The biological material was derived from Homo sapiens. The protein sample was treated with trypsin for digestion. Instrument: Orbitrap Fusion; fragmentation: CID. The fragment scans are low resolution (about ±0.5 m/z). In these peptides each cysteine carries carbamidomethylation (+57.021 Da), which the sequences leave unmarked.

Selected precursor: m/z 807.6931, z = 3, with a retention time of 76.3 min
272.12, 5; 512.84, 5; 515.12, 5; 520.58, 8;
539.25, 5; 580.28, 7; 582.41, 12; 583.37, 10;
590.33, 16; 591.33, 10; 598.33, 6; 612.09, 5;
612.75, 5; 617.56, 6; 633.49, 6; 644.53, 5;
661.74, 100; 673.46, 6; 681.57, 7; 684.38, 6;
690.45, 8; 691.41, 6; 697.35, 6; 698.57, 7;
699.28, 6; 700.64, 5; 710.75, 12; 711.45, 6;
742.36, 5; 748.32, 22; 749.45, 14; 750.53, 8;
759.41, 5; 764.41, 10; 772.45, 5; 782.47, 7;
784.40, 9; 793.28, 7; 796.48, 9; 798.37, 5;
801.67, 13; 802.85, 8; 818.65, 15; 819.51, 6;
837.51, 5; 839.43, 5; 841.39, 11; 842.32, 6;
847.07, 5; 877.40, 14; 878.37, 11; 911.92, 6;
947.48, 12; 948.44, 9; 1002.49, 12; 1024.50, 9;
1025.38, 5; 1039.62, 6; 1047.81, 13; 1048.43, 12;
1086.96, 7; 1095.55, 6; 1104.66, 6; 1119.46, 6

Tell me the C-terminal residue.
Arginine (R).

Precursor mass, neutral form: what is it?
By the relation M = (m/z − 1.00728) × 3, M is 2420.057 Da.

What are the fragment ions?
272.12	y2
512.84	y9 2+
590.33	y5
699.28	b12 2+
748.32	y7
837.51	b14 2+
877.40	y8
947.48	b8
948.44	b8 M+1
1024.50	y9
1025.38	y9 M+1

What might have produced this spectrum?
LAFKDNEEFESSFESAGNM(ox)PR (confidence 99%)

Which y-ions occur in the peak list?
y2, y5, y7, y8 and y9.

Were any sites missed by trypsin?
1, on the C-terminal side of K4.

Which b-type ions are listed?
b8, b12 and b14.